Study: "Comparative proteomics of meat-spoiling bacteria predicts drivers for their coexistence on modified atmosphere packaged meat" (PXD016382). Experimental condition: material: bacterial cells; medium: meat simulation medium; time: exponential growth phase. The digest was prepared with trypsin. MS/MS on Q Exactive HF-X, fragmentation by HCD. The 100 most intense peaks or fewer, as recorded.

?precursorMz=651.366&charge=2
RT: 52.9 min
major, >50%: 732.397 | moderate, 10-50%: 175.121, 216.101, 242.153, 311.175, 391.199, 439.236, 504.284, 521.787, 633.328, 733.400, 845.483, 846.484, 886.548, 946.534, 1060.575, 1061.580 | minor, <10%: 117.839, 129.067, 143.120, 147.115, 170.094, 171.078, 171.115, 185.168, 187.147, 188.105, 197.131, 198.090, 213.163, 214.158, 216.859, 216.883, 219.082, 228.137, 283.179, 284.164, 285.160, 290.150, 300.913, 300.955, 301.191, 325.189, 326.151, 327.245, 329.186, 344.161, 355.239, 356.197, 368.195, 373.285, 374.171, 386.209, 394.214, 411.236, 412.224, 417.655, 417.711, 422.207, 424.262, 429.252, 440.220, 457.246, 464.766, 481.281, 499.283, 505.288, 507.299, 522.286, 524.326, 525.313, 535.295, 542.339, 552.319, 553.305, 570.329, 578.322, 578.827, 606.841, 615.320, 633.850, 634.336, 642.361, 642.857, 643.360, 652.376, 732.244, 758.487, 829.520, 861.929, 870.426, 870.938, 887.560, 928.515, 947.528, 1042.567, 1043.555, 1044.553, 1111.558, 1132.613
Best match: AGINTIVELTDR, 99%
Modifications: none | Formula: C55H96N16O20 | Monoisotopic mass: 1300.6987 Da | Cleavages seen: 10 of 11 | Measured neutral mass: 1300.717 Da
Ion assignments: 732.397 y6 | 845.483 y7 | 1060.575 y9 | 633.328 y5 | 946.534 y8 | 733.400 y6 13C | 504.284 y4 | 175.121 y1 | 311.175 internal INT-H2O | 242.153 b3 | 391.199 y3 | 846.484 y7 13C | 439.236 b5-H2O | 1061.580 y9 13C | 216.101 internal NT | 521.787 y9-H2O(2+) | 1043.555 y9-NH3 | 552.319 b6-H2O | 457.246 b5 | 228.137 internal IN | 1042.567 y9-H2O | 356.197 b4 | 642.361 p-H2O(2+) | 440.220 b5-NH3 | 329.186 internal INT | 198.090 internal NT-H2O | 634.336 y5 13C | 522.286 y9-H2O(2+) 13C | 185.168 internal IV-CO | 642.857 p-H2O(2+) 13C | 290.150 y2 | 553.305 b6-NH3 | 188.105 internal NT-CO | 615.320 y5-H2O | 214.158 a3 | 928.515 y8-H2O | 542.339 a6 | 570.329 b6 | 578.827 y10-NH3(2+) | 429.252 a5 | 213.163 internal IV | 1044.553 y9-NH3 13C | 505.288 y4 13C | 129.067 b2 | 374.171 y3-NH3 | 386.209 internal GINT | 643.360 p-H2O(2+) 13C2 | 606.841 y11-H2O(2+) | 464.766 y8-H2O(2+)
Likely interfering peptide: GINMGAANSILIK, 2+, precursor 651.37. Ions: 147.115 y1 | 171.115 b2 | 285.160 b3 | 373.285 y3 | 758.487 y7 | 829.520 y8 | 886.548 y9